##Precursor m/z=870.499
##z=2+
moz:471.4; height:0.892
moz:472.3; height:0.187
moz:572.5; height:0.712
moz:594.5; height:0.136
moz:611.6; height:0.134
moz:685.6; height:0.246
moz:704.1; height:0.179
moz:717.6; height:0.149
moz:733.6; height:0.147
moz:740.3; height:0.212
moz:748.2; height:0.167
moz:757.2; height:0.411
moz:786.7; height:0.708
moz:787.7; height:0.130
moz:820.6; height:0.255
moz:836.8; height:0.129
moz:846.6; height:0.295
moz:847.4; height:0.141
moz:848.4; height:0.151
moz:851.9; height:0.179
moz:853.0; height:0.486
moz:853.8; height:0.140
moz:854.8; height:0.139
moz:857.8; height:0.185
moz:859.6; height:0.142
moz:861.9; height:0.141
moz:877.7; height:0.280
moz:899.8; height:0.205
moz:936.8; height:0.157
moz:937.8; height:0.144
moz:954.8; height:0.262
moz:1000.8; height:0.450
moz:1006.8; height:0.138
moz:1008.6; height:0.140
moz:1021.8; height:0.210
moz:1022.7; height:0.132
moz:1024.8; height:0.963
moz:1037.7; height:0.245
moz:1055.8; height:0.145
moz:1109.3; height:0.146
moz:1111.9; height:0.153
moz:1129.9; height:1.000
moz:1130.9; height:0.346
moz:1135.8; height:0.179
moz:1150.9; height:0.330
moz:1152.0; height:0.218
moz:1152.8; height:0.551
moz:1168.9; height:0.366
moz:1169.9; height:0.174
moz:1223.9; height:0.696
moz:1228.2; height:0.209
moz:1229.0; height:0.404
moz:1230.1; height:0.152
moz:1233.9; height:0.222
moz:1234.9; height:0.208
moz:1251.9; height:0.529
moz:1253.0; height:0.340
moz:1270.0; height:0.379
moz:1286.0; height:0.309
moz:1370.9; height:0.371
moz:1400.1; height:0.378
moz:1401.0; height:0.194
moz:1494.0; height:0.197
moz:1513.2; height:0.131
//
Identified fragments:
471.4,y4
472.3,y4 isotope
572.5,y5
594.5,b6-NH3
611.6,b6
685.6,y6
757.2,y14^2
786.7,y7
787.7,y7 isotope
861.9,precursor-H2O^2
899.8,y8
936.8,b9-H2O
954.8,b9
1000.8,y9
1037.7,b10-H2O
1055.8,b10
1129.9,y10
1130.9,y10 isotope
1168.9,b11
1169.9,b11 isotope
1229.0,y11
1230.1,y11 isotope
1251.9,b12-H2O
1253.0,b12-H2O isotope
1270.0,b12
1286.0,y12
1400.1,y13
1401.0,y13 isotope
1513.2,y14
Rank 1: ININGVETLTLTPLNK
Conf.: 0.99
Explained intensity: 53%
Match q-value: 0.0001
Order not fixed by the main ion series: I1-N2, P13-K16

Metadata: Material from Selaginella moellendorffii was analysed. Proteolytic enzyme: trypsin. What were the spectra measured on? Orbitrap Fusion Lumos. Fragments were measured at unit resolution, so match them within 0.5 m/z.